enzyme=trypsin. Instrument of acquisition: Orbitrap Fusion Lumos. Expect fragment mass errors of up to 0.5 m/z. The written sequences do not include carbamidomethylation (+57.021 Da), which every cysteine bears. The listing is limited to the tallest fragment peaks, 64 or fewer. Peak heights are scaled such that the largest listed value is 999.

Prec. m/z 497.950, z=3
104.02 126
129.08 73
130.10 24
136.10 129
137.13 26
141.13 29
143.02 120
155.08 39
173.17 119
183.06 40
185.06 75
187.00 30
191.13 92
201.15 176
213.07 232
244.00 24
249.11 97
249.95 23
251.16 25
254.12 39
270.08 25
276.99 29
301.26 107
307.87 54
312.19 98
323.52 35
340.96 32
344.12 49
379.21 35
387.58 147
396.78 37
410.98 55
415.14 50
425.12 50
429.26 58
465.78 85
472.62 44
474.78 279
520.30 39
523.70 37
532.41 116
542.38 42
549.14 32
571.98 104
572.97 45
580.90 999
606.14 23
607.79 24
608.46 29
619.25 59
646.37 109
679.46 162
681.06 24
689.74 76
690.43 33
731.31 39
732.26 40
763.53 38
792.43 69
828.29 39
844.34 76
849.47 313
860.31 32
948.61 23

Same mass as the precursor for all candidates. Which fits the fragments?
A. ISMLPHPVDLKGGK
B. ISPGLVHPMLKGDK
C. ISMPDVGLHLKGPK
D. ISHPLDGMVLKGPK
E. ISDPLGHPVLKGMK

C = ISMPDVGLHLKGPK.

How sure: 0.99
Fragment assignments: [(580.90, "y11++"), (849.47, "y8"), (474.78, "y9++"), (201.15, "b2"), (679.46, "y6"), (104.02, "immonium M"), (173.17, "a2"), (532.41, "b10++ or y10++"), (646.37, "y12++"), (301.26, "y3"), (571.98, "y11-H2O++"), (129.08, "y1-H2O"), (792.43, "y7"), (542.38, "y5"), (396.78, "y7++"), (948.61, "y9")]